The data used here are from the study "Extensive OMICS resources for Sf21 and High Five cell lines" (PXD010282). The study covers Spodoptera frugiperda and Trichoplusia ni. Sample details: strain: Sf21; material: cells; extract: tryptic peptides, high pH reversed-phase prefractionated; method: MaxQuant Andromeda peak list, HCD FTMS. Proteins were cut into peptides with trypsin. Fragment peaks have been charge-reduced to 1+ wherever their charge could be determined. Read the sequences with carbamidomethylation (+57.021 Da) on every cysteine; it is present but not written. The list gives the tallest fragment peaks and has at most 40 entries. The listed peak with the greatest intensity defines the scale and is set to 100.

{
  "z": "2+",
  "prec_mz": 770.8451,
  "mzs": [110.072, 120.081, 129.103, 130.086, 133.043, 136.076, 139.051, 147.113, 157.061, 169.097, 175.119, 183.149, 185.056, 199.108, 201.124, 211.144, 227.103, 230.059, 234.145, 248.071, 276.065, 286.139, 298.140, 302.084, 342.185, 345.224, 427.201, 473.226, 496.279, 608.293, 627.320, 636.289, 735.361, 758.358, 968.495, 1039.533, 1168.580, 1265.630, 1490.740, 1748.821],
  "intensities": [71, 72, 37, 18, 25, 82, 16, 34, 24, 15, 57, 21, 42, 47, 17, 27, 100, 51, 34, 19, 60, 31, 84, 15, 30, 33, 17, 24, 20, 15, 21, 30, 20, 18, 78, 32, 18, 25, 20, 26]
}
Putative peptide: CDPEAPLMMYVSK (99%)
Modified residues: only the fixed ones; Monoisotopic mass: 1539.6772 Da; Intensity explained: 50%
Assigned peaks: 147.113 is y_1 +K | 234.145 is y_2 +S | 496.279 is y_4 +YV | 627.320 is y_5 +M | 758.358 is y_6 +M | 968.495 is y_8 +PL | 1039.533 is y_9 +A | 1168.580 is y_10 +E | 1265.630 is y_11 +P | 276.065 is b_2 +CD | 129.103 is y_1-18 | 130.086 is y_1-17 | 133.043 is a_1 | 248.071 is a_2 | 298.140 is internal PEA | 342.185 is internal PLM | 473.226 is internal PLMM | 636.289 is internal PLMMY | 735.361 is internal PLMMYV | 136.076 is Imm-Y